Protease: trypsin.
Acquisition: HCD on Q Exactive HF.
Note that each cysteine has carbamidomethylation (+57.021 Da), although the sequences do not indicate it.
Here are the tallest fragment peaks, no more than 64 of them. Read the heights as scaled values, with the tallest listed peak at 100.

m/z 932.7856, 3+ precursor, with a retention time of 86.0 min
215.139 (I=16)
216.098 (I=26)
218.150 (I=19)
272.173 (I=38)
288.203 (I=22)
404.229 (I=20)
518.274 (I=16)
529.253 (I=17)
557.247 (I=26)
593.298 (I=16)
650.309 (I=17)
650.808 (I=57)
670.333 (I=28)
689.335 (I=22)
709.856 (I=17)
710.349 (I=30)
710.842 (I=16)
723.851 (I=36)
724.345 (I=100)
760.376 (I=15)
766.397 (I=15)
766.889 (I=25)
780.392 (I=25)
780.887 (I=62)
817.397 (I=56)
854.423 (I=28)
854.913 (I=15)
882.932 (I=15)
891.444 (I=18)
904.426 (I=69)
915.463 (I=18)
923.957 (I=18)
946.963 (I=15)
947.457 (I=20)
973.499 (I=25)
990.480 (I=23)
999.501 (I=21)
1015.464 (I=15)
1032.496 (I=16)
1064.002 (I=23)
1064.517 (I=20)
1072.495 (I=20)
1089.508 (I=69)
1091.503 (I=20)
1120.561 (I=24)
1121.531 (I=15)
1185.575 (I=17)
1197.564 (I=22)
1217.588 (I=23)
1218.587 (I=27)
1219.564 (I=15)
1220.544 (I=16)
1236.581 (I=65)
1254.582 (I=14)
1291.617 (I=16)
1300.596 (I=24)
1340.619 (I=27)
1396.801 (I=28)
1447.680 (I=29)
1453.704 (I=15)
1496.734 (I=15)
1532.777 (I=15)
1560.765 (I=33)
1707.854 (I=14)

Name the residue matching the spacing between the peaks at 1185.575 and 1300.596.
The gap amounts to 115.021; the matching residue is asparagine (N) with deamidation at residue mass 115.027.

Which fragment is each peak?
218.150 is y2 +AK, 404.229 is y3 +W, 518.274 is y4 +N, 689.335 is y6 +GN, 760.376 is y7 +A, 904.426 is y9 +SG, 1032.496 is y10 +Q, 1089.508 is y11 +G, 1236.581 is y12 +F, 1496.734 is y14 +FI, 1064.002 is y19++, 1120.561 is y20++ +L, 1217.588 is y22++ +GH, 216.098 is b3 +SGA, 557.247 is b6 +FGH, 670.333 is b7 +L, 817.397 is b8 +F, 973.499 is b9 +R, 1185.575 is b11 +PD, 593.298 is b11++, 1300.596 is b12 +N(+0.98), 650.808 is b12++, 1447.680 is b13 +F, 724.345 is b13++, 1560.765 is b14 +I, 780.887 is b14++, 1707.854 is b15 +F, 854.423 is b15++, 882.932 is b16++ +G, 946.963 is b17++ +Q, 990.480 is b18++ +S, 1015.464 is y10-NH3, 1072.495 is y11-NH3, 1218.587 is y12-H2O, 1219.564 is y12-NH3, 529.253 is a6, 1532.777 is a14, 947.457 is b17++ 13C

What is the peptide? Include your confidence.
SGAFGHLFRPDN(+0.98)FIFGQSGAGNNWAK
Posterior probability: 99%